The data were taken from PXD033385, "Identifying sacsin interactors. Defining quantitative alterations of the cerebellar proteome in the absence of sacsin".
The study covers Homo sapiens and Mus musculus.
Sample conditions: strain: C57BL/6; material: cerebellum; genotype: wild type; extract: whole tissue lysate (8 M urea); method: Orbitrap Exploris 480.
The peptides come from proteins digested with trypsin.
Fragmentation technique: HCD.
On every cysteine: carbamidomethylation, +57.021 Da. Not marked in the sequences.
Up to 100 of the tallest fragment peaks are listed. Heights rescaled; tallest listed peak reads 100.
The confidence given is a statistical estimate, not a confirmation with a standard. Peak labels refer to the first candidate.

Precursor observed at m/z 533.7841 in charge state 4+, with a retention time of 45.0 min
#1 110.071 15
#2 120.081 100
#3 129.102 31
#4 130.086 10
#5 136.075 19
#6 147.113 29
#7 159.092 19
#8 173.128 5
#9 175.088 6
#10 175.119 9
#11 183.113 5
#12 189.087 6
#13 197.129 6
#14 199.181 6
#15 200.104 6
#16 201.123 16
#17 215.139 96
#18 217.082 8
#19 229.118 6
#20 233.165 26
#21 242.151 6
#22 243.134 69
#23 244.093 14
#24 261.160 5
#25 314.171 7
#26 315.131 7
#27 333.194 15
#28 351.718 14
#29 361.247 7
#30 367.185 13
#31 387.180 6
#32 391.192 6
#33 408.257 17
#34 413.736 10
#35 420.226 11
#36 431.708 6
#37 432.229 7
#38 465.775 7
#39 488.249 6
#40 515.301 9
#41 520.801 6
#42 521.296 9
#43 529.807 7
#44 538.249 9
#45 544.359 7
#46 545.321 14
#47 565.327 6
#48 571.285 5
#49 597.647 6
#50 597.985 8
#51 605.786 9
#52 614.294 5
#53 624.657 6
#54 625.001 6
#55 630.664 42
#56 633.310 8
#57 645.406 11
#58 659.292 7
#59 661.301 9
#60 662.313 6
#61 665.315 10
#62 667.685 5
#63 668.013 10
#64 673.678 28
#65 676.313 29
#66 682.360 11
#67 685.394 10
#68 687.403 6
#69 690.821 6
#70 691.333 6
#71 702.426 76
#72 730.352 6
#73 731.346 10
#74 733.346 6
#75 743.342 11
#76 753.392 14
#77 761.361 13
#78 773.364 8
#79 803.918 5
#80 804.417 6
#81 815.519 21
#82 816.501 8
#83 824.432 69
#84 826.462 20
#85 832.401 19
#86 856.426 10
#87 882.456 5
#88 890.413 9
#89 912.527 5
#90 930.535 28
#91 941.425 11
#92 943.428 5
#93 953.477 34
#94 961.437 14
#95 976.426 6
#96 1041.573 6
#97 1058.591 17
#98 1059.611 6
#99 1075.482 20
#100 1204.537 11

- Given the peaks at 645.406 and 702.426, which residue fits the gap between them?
  Spacing 57.020 -> glycine (G), residue mass 57.021.

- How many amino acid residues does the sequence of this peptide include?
  Peptide length = 18 residues.

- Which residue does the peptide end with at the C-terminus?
  Lysine (K).

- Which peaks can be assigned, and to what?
  120.081	imm. F
215.139	a2
702.426	y6
243.134	b2
630.664	y16^3+
129.102	y1-H2O
147.113	y1
930.535	y8
673.678	y17^3+
815.519	y7
1058.591	y9
408.257	y7^2+
201.123	internal-EV-CO
244.093	internal-QD
753.392	y13^2+
351.718	y6^2+
645.406	y5
130.086	y1-NH3
856.426	b7
685.394	y6-NH3
521.296	y9-NH3^2+
597.985	y15^3+ isotope
314.171	b5^2+
465.775	y8^2+
544.359	y4
529.807	y9^2+
315.131	internal-AQD
565.327	y10^2+
597.647	y15^3+
1041.573	y9-NH3
520.801	y9-H2O^2+
200.104	internal-AQ
229.118	internal-EV
912.527	y8-H2O

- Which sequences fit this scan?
  LEVERDNFAQDLGTLRQK
P(correct): 0.99
Competing matches: none

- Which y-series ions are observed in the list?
  y1, y4, y5, y6, y7, y8, y9, y10, y13, y15, y16 and y17.